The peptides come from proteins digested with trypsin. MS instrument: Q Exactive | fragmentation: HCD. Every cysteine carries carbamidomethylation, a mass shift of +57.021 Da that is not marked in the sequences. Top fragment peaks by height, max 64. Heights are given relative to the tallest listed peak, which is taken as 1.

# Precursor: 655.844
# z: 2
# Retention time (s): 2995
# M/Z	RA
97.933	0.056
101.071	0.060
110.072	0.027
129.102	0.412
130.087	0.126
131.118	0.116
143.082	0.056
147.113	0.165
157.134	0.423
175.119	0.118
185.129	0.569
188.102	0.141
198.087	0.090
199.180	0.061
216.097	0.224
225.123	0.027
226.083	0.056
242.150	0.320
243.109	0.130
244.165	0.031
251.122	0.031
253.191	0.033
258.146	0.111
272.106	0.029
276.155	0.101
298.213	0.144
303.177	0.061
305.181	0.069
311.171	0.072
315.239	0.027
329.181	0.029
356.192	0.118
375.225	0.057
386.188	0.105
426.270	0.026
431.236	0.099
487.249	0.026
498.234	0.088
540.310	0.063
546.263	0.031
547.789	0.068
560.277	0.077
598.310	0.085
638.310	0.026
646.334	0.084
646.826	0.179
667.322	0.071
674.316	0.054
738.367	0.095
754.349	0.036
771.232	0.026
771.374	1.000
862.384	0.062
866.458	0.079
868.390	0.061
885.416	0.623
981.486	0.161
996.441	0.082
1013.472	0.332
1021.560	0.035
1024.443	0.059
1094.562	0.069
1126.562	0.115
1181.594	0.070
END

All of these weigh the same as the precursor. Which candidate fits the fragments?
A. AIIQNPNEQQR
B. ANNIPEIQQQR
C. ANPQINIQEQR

A, sequence AIIQNPNEQQR.

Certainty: firm
Peaks accounted for:
101.071	imm(Q)
157.134	a2
175.119	y1
185.129	b2
242.150	internal-IQ
243.109	internal-QN
298.213	b3
303.177	y2
356.192	internal-IQN
386.188	y6++
426.270	b4
431.236	y3
498.234	y8-H2O++
540.310	b5
560.277	y4
674.316	y5
754.349	y6-NH3
771.374	y6
868.390	y7-NH3
885.416	y7
996.441	y8-NH3
1013.472	y8
1126.562	y9